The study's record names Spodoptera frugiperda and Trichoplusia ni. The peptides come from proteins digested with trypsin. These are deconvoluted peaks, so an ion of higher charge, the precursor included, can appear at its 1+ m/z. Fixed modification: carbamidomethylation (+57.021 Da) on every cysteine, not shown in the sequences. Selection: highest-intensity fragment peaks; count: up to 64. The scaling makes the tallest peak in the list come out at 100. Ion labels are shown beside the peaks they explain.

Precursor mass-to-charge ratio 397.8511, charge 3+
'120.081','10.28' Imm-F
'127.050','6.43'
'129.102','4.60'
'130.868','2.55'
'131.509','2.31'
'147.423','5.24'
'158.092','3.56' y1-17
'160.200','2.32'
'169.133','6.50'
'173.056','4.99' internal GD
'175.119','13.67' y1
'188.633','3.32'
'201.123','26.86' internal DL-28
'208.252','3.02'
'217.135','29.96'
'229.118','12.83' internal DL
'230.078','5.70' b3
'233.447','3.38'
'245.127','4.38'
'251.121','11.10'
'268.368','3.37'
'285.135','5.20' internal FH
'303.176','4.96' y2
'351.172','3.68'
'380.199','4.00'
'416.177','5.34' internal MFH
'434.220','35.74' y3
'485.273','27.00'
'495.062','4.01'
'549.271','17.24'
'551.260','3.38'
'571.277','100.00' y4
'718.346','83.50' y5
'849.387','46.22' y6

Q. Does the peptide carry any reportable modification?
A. No reportable modification.

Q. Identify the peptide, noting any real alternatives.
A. GGDLMFHMQR
Match confidence: 99%

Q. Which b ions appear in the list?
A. b3.

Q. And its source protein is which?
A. protein kinase C (LOC118271914, A0A9R0DN94, Spodoptera frugiperda), residues 442 to 451; it is shared, with other genes numbering 1.

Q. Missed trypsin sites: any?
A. None.

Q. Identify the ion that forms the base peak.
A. m/z 571.277, ion y4, the last 4 residues (HMQR), charge 1+.